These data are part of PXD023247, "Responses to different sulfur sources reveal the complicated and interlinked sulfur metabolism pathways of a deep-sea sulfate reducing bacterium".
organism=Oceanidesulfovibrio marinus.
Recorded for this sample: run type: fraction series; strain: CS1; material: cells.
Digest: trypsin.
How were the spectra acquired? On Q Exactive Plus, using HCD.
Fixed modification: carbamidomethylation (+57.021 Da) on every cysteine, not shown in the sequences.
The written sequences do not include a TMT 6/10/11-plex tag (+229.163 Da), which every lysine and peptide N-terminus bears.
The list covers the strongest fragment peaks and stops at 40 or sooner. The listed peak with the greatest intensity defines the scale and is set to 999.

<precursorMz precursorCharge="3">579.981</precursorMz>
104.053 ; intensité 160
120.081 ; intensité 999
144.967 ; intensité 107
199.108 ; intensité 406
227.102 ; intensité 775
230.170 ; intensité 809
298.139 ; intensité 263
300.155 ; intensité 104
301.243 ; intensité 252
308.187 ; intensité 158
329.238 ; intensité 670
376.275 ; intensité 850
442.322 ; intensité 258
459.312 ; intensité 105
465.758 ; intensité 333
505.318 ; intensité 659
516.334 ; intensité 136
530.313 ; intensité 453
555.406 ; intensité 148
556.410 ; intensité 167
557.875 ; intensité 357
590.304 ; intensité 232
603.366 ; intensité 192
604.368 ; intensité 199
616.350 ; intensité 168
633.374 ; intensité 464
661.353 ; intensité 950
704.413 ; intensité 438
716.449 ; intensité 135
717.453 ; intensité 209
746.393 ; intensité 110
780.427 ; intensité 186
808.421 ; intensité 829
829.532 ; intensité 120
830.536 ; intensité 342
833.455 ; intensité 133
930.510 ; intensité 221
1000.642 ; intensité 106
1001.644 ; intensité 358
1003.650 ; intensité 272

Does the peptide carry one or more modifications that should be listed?
Nope.

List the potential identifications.
1. VNSMFPEAQEK (confidence 99%)

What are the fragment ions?
immonium M (104.053) | immonium F (120.081) | internal PE-28 (199.108) | internal PE (227.102) | tag ion (230.170) | internal PEA (298.139) | a1 (301.243) | y3-18^2 (308.187) | b1 (329.238) | y1 (376.275) | y6^2 (465.758) | y2 (505.318) | b3 (530.313) | y3-17 (616.350) | y3 (633.374) | b4 (661.353) | y4 (704.413) | a5 (780.427) | b5 (808.421) | y5 (833.455) | y6 (930.510)

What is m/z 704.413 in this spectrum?
It is y4 at m/z 704.413: the last 4 residues (AQEK), charge 1+.

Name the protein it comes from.
Uncharacterized protein (E8L03_06230, A0ABX6NKQ1), residues 80 to 90; the same sequence is also encoded elsewhere (other genes: 1).

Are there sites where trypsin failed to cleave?
There are none.

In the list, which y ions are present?
y1, y2, y3, y4, y5 and y6.